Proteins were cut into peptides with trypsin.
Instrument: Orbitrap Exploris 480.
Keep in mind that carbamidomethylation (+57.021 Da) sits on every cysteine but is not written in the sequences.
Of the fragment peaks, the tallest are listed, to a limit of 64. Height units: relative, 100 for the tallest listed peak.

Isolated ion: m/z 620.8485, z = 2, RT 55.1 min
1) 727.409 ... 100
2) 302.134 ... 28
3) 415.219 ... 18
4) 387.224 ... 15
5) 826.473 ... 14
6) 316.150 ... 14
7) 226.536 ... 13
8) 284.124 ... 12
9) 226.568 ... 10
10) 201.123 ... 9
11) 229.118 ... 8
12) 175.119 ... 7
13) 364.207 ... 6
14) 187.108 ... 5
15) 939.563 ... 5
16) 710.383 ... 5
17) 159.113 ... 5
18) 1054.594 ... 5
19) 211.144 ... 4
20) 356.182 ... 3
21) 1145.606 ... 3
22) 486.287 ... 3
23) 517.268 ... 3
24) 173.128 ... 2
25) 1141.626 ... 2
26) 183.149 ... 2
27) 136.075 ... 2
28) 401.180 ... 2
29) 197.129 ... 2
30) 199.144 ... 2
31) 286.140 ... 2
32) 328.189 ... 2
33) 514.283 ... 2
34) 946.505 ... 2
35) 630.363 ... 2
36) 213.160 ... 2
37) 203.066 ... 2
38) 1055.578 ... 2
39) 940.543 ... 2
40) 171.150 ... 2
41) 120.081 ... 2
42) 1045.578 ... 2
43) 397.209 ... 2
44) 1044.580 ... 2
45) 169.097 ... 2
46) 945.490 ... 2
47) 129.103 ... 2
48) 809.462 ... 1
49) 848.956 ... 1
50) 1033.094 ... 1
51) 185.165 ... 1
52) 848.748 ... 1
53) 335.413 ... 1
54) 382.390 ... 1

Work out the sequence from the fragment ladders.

Charge 2+ and m/z 620.8485 put the neutral mass of the precursor at 1239.682 Da.

y ions: C-terminus first, starting mass water plus a proton (19.018):
y1 175.119: +156.101 = R
y? 517.268: +342.149 = unidentified residues
y? 630.363: +113.095 = L/I
y? 727.409: +97.046 = P
y? 826.473: +99.064 = V
y? 939.563: +113.090 = L/I
y? 1054.594: +115.031 = D
y? 1141.626: +87.032 = S
Taking the last y ion from MH+ leaves 99.06 = V

b series, read from the N-terminus, starting from a proton (1.007):
b2 187.108: +186.101 = a gap that may be S + V (this step gives no order)
b3 302.134: +115.026 = D
b4 415.219: +113.085 = L/I
b5 514.283: +99.064 = V

The steps fix VSDLVPL<342.149>R, where a mass stands for residues that they leave open. Any L could be I.

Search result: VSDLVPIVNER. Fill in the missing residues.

VNE accounts for the 342.149 gap (calc. 342.154).
Total: 1239.682 Da calculated, 1239.682 Da from the precursor.

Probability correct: 99%
Labelled peaks: 175.119 is y1 +R; 517.268 is y4 +VNE; 630.363 is y5 +I; 727.409 is y6 +P; 364.207 is y6²⁺; 826.473 is y7 +V; 939.563 is y8 +L; 1054.594 is y9 +D; 1141.626 is y10 +S; 187.108 is b2 +VS; 302.134 is b3 +D; 415.219 is b4 +L; 514.283 is b5 +V; 401.180 is y3-NH3; 710.383 is y6-NH3; 809.462 is y7-NH3; 169.097 is b2-H2O; 284.124 is b3-H2O; 397.209 is b4-H2O; 159.113 is a2; 387.224 is a4; 183.149 is int(PI-CO); 185.165 is int(LV-CO); 197.129 is int(VP); 201.123 is int(DL-CO); 203.066 is int(SD); 211.144 is int(PI); 213.160 is int(LV); 229.118 is int(DL); 316.150 is int(SDL); 328.189 is int(DLV)